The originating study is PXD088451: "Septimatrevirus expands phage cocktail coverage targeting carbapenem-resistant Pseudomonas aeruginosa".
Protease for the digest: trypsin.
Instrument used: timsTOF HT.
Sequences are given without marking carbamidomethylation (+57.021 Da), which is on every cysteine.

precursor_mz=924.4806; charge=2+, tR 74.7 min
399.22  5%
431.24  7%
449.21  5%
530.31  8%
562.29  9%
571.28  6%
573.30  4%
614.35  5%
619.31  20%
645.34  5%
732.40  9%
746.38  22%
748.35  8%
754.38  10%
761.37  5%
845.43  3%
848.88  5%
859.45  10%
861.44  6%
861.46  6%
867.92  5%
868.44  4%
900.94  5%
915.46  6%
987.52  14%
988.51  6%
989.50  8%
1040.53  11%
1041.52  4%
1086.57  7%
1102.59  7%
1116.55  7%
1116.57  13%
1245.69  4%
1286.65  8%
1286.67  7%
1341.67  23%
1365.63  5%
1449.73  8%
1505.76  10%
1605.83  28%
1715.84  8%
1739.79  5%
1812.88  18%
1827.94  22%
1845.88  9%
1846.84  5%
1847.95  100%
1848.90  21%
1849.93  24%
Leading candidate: IEVGYGLEGAITDVQAGR
Estimated probability: 99%
Modifications: none
Formula: C80H130N22O28
Calculated mass: 1846.9425 Da
Intensity explained: 53%
Observed mass: 1846.947 Da
Residues the ladder does not order: V3-G4, G9-A10, Q15-R18
Ions assigned:
1847.95 → precursor
1605.83 → y16
746.38 → y7
619.31 → b6
987.52 → y10
1116.57 → y11
859.45 → y8
562.29 → b5
732.40 → b7
530.31 → y5
989.50 → b10
1449.73 → y14
431.24 → y4
1102.59 → b11
1286.67 → y13
861.44 → b8
915.46 → precursor-H2O^2+
867.92 → y17^2+
399.22 → b4
645.34 → y6